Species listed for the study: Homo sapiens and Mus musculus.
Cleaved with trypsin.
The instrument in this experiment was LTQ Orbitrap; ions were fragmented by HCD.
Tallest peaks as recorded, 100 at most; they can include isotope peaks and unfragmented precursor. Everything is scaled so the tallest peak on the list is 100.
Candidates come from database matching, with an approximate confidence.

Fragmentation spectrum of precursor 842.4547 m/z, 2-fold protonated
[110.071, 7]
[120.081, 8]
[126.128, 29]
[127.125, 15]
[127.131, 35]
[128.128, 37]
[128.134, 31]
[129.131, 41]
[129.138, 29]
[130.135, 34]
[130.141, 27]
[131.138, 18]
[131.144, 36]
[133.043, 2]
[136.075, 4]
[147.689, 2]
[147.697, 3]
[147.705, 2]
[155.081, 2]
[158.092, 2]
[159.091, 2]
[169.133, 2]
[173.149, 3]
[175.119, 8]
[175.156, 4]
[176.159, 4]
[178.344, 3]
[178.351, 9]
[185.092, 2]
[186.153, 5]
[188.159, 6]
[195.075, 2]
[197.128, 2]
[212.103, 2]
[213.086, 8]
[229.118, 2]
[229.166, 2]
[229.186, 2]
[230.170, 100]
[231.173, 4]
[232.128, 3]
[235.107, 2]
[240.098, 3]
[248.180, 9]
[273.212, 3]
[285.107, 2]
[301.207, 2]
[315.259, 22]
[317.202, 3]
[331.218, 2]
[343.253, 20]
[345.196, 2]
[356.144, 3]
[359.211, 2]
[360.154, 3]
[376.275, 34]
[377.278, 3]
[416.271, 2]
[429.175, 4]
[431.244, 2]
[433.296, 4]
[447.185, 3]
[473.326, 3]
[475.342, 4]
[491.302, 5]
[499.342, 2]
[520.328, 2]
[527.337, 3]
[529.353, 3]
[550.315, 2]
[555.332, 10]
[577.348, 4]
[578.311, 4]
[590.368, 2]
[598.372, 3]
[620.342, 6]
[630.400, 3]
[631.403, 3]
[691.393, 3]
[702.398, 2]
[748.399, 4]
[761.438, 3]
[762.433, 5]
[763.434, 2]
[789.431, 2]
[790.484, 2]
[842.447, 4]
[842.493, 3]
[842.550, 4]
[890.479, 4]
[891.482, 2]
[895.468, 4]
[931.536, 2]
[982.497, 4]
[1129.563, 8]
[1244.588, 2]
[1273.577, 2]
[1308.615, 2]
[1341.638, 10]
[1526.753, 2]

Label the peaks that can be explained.
y1 (376.275), y2 (491.302), y3 (620.342), y4 (748.399), y5 (895.468), y6 (982.497), y7 (1129.563), y8 (1244.588), y9 (1341.638), b1 (343.253), b3 (555.332), b4 (702.398), b5 (789.431), b9 (1308.615), a1 (315.259), a3 (527.337), a5 (761.438), precursor(2+) (842.447), internal PDF (360.154), internal PDFS (447.185), immonium F (120.081), whole tag (230.170), reporter (126.128), reporter (127.125), reporter (127.131), reporter (128.128), reporter (128.134), reporter (129.131), reporter (129.138), reporter (130.135), reporter (130.141), reporter (131.138), reporter (131.144), whole tag 13C (231.173), y1 13C (377.278)

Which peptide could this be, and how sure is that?
(tmt)-LPDFSFQEDK(tmt)
Certainty: 99%

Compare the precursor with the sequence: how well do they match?
Calculation gives m/z 842.4533, hence an error of +1.6 ppm.

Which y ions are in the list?
y1, y2, y3, y4, y5, y6, y7, y8 and y9.

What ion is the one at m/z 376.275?
m/z 376.275 corresponds to y1, i.e. the last residue (K), charge 1+.

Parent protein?
Zinc finger FYVE domain-containing protein 16 (ZFYVE16, Q7Z3T8, Homo sapiens), residues 326 to 335.